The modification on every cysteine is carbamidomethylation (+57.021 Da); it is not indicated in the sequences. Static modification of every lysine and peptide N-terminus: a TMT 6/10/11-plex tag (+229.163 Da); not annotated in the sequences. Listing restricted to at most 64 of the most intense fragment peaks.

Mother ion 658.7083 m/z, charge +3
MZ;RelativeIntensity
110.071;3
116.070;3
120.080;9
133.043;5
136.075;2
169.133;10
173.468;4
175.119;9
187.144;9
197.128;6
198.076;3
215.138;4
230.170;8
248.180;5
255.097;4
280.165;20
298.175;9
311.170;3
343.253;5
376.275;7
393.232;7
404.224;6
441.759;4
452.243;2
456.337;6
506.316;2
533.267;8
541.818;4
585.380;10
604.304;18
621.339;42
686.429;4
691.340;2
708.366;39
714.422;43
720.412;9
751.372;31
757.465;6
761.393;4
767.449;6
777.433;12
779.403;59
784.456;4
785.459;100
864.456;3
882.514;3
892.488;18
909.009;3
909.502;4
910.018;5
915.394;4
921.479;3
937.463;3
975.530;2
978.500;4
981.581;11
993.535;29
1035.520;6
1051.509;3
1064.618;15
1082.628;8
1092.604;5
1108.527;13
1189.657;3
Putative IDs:
#1 IIEEAPVTIASPTTFR	0.99
Share of listed intensity explained: 79%; Bonds covered: 12 of 15; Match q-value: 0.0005; Protein: Acetyl-CoA carboxylase-like protein (CTHT_0021690, G0S3L5); Location: 326-341; Protein's organism: Chaetomium thermophilum; Neutral mass: 1973.103 Da
Assigned peaks: 120.08: imm F | 169.13: int. PV-CO | 175.12: y1+ | 187.14: int. TI-CO | 197.13: int. PV | 215.14: int. TI | 230.17: whole tag | 280.17: int. PVT-H2O | 298.18: int. PVT | 311.17: y5++ | 343.25: b1+ | 456.34: b2+ | 585.38: b3+ | 604.30: y5-NH3+ | 621.34: y5+ | 686.43: a4+ | 691.34: y6-NH3+ | 708.37: y6+ | 714.42: b4+ | 751.37: y14-NH3++ | 757.47: a5+ | 761.39: y7-H2O+ | 767.45: b5-H2O+ | 779.40: y7+ | 785.46: b5+ | 882.51: b6+ | 892.49: y8+ | 975.53: y9-H2O+ | 981.58: b7+ | 993.54: y9+ | 1064.62: b8-H2O+ | 1082.63: b8+ | 1092.60: y10+ | 1189.66: y11+

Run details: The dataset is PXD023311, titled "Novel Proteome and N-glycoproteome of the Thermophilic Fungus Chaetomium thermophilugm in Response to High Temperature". The biological material was derived from Thermochaetoides thermophila. Conditions of this sample: strain: CGMCC 3.17990; material: mycelium; medium: CCM medium; time: 3 days growth; temperature: 30, 50 and 55 °C mixed in one TMT set; fraction: 5. Cleavage enzyme: trypsin. The instrument in this experiment was Q Exactive Plus; ions were fragmented by HCD.